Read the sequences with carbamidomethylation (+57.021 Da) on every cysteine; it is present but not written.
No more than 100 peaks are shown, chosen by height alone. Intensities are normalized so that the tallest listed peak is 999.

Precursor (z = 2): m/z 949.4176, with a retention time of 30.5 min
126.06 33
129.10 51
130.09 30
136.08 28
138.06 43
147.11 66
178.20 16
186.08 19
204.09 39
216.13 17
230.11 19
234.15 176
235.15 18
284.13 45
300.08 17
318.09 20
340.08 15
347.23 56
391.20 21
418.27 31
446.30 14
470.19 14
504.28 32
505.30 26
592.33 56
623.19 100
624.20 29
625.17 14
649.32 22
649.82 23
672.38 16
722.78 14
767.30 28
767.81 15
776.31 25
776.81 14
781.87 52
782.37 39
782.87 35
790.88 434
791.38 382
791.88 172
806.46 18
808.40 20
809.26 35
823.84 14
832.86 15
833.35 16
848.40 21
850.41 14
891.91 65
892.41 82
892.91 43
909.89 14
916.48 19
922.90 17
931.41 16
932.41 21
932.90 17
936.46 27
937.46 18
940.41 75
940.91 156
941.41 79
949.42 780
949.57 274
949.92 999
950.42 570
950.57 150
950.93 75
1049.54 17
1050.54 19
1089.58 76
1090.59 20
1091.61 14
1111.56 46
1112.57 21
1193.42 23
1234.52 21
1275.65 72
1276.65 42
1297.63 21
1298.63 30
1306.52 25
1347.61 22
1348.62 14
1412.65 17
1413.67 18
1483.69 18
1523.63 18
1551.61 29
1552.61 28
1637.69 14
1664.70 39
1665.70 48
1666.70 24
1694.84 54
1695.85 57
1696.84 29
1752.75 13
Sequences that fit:
#1 DSDPADGEGPETLSSALSK + a sodium ion in place of a proton (+21.982 Da) (site open): probable, 90%
Taxon: Homo sapiens
Interpreted peaks: 129.10 -> y(1)-H2O, 130.09 -> y(1)-NH3, 147.11 -> y(1), 216.13 -> y(2)-H2O, 234.15 -> y(2), 235.15 -> y(2) M+1, 284.13 -> internal DPA, 300.08 -> b(3)-H2O, 318.09 -> b(3), 347.23 -> y(3), 418.27 -> y(4), 505.30 -> y(5), 592.33 -> y(6), 623.19 -> b(6), 624.20 -> b(6) M+1, 781.87 -> y(16)-H2O++, 782.37 -> y(16)-H2O++ M+1, 790.88 -> y(16)++, 791.38 -> y(16)++ M+1, 791.88 -> y(16)++ M+2, 806.46 -> y(8), 809.26 -> b(8), 891.91 -> y(18)++, 892.41 -> y(18)++ M+1, 892.91 -> y(18)++ M+2, 940.41 -> precursor-H2O++, 940.91 -> precursor-NH3++, 941.41 -> precursor-NH3++ M+1, 949.42 -> precursor++, 949.92 -> precursor++ M+1, 950.42 -> precursor++ M+2, 950.93 -> precursor++ M+3, 1089.58 -> y(11), 1090.59 -> y(11) M+1, 1193.42 -> b(12), 1275.65 -> y(13), 1276.65 -> y(13) M+1, 1306.52 -> b(13), 1412.65 -> y(14), 1483.69 -> y(15), 1523.63 -> a(16), 1551.61 -> b(16), 1552.61 -> b(16) M+1, 1664.70 -> b(17), 1665.70 -> b(17) M+1, 1666.70 -> b(17) M+2

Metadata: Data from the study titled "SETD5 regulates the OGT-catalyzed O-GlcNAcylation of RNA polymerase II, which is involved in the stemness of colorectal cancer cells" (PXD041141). Species: Homo sapiens. The study asks how SETD5 drives stemness of colorectal cancer cells and whether it mediates OGT-catalyzed O-GlcNAcylation of RNA polymerase II. For mass spectrometry, Flag-tagged SETD5 was expressed in HEK293T cells together with OGT under OGA inhibitor (Thiamet-G) treatment, immunoprecipitated, and gel-digested to map its O-GlcNAcylation sites. Experimental condition: strain: HEK293T; material: cells, anti-FLAG immunoprecipitate (SETD5 gel band); genotype: Flag-SETD5 and OGT overexpression; treatment: Thiamet-G (OGA inhibitor); extract: anti-FLAG immunoprecipitation, in-gel tryptic digest. Protease used: trypsin. Acquisition: HCD on Orbitrap Fusion Lumos.